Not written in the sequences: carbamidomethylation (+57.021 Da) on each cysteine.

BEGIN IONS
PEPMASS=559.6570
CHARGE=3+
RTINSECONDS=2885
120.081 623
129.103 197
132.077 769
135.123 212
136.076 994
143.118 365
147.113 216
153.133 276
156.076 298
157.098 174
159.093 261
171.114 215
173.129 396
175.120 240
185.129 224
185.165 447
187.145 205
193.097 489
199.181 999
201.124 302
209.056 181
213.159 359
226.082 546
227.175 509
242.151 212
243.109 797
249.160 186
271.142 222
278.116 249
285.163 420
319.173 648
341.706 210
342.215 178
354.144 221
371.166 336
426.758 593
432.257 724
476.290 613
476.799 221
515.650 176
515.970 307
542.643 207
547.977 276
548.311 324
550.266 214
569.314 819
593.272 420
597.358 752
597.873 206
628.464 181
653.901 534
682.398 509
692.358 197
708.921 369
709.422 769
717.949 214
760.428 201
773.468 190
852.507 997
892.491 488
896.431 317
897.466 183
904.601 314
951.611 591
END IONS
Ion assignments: y1 +R 175.120, y3 +GS 319.173, y4 +L 432.257, y5 +H 569.314, y5²⁺ 285.163, y6 +L 682.398, y6²⁺ 341.706, y8 +GI 852.507, y8²⁺ 426.758, y9²⁺ +V 476.290, y10²⁺ +K(gg) 597.358, y11²⁺ +L 653.901, b2 +NQ 243.109, b3 +Q 371.166, y12-H2O²⁺ 708.921, y12-NH3²⁺ 709.422, b2-NH3 226.082, b3-NH3 354.144, int. VG-CO 129.103, int. GI-CO 143.118, int. VG 157.098, int. GI 171.114, int. IL-CO 199.181, int. IL 227.175, int. QL 242.151, int. K(gg)V 342.215, y9²⁺ M+1 476.799
What it could be:
* NQQLK(gg)VGILHLGSR 99%
Modifications: a diglycine remnant of ubiquitin on K5
Elemental formula: C72H125N25O21
Intensity explained: 52%
Bond coverage: 10 of 13
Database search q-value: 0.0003
From protein: X antigen family member 1 (XAGE1A, Q9HD64)
Precursor neutral mass: 1675.949 Da
Residues the ladder does not order: N1-Q2, G7-I8, G12-S13

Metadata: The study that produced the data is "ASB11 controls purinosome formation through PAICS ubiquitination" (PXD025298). The material is from Homo sapiens. The study asks how the E3 ligase adaptor ASB11 controls purinosome formation through ubiquitination of the purine synthesis enzyme PAICS. Cells overexpressing ASB11 (heavy SILAC) or an empty vector (light SILAC) were treated with MG132 and mixed, and ubiquitinated peptides were enriched to map ASB11 substrates. Conditions of this sample: material: kidney cells; treatment: proteasome inhibitor MG132; dose: 1 mM; time: 16 hours; medium: SILAC DMEM with 10% dialyzed fetal bovine serum; extract: K-ε-GG ubiquitin remnant peptide enrichment; method: SILAC (heavy Arg10/Lys6 vs light), Orbitrap Elite; silac mix: ASB11 overexpression (heavy) vs empty vector (light). Proteins were subjected to digestion with trypsin. Fragmentation = HCD.